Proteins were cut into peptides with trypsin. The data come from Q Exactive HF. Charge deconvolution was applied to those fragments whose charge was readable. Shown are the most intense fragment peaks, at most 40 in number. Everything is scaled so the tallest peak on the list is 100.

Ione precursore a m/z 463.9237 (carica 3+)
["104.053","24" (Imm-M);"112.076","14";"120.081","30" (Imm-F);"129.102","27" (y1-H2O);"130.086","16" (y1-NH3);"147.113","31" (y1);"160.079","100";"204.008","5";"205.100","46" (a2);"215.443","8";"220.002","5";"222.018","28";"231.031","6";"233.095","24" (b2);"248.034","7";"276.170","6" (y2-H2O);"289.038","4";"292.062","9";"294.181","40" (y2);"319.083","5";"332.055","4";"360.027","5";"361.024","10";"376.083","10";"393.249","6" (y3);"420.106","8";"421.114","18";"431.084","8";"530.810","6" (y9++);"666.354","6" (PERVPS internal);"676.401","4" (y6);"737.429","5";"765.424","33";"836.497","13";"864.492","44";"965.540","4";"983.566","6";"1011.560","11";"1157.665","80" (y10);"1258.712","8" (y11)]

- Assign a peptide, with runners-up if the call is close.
  MTPERVPSVVFK
Match confidence: very strong
Not ruled out: none

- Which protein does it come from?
  Peroxiredoxin sll1621 (sll1621, P73728), residues 1 to 12.